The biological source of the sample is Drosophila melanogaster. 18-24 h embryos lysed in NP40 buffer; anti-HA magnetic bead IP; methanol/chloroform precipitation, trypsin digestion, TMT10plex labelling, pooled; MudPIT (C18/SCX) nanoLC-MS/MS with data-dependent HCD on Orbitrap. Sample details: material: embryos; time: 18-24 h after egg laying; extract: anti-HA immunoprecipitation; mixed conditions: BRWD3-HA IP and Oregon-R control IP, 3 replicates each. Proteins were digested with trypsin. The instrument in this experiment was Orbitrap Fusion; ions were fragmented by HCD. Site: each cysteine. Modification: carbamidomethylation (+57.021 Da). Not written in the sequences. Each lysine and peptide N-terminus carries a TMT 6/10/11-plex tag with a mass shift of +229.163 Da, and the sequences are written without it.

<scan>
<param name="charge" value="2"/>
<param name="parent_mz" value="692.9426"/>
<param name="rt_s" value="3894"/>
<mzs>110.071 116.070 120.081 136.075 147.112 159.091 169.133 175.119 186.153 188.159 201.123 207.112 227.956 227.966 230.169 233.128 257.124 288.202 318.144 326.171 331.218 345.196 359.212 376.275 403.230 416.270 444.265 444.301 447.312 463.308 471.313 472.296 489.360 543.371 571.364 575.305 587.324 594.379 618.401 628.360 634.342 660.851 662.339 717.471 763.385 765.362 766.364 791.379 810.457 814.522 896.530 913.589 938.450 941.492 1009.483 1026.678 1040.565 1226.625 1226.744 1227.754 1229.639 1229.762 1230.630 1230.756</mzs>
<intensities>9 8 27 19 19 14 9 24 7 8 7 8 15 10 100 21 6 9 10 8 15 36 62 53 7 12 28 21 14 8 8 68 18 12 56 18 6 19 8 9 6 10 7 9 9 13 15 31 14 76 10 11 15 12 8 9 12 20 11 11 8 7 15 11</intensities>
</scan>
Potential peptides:
  EIVPVEIK (secure)
PTMs: only the fixed ones
Formula: C59[13C]8H115N11[15N]2O17
Error: -2.6 ppm
Matched intensity: 46%
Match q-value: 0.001
Peaks accounted for: 230.169 [cleaved tag] | 326.171 [int PVE] | 331.218 [a1] | 359.212 [b1] | 376.275 [y1] | 444.301 [a2] | 472.296 [b2] | 489.360 [y2] | 543.371 [a3] | 571.364 [b3] | 618.401 [y3] | 717.471 [y4] | 814.522 [y5] | 896.530 [b6] | 913.589 [y6] | 1026.678 [y7]